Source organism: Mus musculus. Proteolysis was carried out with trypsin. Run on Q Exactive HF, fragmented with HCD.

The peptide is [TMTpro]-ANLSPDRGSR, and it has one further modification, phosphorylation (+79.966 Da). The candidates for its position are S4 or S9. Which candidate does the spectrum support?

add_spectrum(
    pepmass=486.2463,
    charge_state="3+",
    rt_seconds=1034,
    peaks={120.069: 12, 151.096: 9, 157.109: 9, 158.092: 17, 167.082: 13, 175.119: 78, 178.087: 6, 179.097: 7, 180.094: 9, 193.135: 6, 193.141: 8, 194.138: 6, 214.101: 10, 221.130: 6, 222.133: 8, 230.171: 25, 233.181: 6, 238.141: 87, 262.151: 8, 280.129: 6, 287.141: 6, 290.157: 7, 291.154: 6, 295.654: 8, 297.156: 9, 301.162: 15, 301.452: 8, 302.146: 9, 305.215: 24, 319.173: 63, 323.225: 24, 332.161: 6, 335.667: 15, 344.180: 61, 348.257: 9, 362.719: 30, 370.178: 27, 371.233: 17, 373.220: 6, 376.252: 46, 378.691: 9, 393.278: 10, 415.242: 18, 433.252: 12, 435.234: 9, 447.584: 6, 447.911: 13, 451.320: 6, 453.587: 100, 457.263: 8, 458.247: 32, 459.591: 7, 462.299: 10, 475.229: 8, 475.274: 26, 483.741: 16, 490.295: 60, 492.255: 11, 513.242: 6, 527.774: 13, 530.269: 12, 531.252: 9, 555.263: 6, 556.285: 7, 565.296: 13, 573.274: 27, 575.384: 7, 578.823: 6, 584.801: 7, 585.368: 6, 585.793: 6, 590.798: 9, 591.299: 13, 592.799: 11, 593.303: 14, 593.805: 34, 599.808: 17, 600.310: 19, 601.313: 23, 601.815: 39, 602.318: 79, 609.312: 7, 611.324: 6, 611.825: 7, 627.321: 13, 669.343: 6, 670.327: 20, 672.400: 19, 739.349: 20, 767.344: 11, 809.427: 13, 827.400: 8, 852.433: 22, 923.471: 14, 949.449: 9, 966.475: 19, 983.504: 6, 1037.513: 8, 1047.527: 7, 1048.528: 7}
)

S4 carries the modification: [TMTpro]-ANLS[Phospho]PDRGSR. It is S4, and not S9, that fits y4++ at 238.141, y3+ at 319.173 and y6++ at 344.180.

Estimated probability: 99%
Peak annotations:
* 453.587 = prec-H3PO4+++
* 238.141 = y4++
* 175.119 = y1+
* 319.173 = y3+
* 344.180 = y6++
* 490.295 = b2+
* 376.252 = b1+
* 458.247 = y4-NH3+
* 573.274 = y5-NH3+
* 475.274 = y4+
* 305.215 = tag ion
* 670.327 = y6-NH3+
* 672.400 = b4-H3PO4+
* 158.092 = y1-NH3+
* 301.162 = y3-H2O+
* 335.667 = y6-NH3++
* 492.255 = y9-H3PO4++
* 462.299 = a2+
* 157.109 = y1-H2O+
* 378.691 = y7-H3PO4++
* 435.234 = y8-H3PO4++
* 348.257 = a1+
* 302.146 = y3-NH3+
* 295.654 = y5++
* 262.151 = y2+
* 457.263 = y4-H2O+
* 575.384 = a3+
* 513.242 = internal PDRGS
* 669.343 = y6-H2O+
* 983.504 = y9-H3PO4+
* 287.141 = y5-NH3++
* 585.368 = b3-H2O+